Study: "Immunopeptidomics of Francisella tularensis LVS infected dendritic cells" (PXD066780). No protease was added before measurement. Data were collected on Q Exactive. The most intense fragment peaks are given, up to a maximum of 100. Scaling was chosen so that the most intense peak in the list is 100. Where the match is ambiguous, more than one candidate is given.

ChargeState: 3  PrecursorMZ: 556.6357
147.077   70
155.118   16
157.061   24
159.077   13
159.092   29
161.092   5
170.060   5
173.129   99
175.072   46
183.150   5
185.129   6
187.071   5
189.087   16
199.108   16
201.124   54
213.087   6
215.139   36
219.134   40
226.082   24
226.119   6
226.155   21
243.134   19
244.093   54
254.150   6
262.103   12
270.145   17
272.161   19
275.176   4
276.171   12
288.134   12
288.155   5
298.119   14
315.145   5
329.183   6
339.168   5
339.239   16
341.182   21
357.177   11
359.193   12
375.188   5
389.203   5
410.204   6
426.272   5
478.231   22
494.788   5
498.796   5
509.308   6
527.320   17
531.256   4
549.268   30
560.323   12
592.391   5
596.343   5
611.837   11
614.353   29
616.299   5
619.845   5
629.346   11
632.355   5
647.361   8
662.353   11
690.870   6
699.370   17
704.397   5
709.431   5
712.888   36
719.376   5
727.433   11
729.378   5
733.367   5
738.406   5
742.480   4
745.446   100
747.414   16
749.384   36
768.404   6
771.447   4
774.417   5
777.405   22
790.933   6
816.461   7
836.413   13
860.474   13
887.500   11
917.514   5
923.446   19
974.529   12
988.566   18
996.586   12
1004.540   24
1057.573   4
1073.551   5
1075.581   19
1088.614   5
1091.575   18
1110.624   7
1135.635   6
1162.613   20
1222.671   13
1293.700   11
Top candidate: SSSIASFKDPKISTSL 0.99
Modified residues: none; Formula: C73H122N18O26; Calculated mass: 1666.8778 Da; Matched intensity: 47%; Backbone bonds with an ion: 10 of 15; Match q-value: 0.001; Organism: Mus musculus; Neutral mass: 1666.885 Da; Residues whose order the peaks leave open: P10-T14, S15-L16
Peak labels: {"a2": 147.077, "b2-H2O": 157.061, "b2": 175.072, "y2-H2O": 201.124, "y2": 219.134, "b3-H2O": 244.093, "int(SIA-H2O)": 254.150, "b3": 262.103, "int(SSI-H2O)": 270.145, "int(SIA)": 272.161, "int(SSI)": 288.155, "int(PKI)": 339.239, "int(KDP)": 341.182, "b4-H2O": 357.177, "int(SSIA)": 359.193, "b4": 375.188, "y4-H2O": 389.203, "int(PKIS)": 426.272, "int(SFKD)": 478.231, "y9(2+)": 494.788, "int(PKIST)": 527.320, "y11(2+)": 611.837, "int(PKISTS)": 614.353, "y12(2+)": 647.361, "y7-H2O": 727.433, "y14-H2O(2+)": 738.406, "y7": 745.446, "y14(2+)": 747.414, "y15(2+)": 790.933, "y8": 860.474, "b9": 923.446, "y9": 988.566, "y10": 1135.635, "y11": 1222.671, "y12": 1293.700}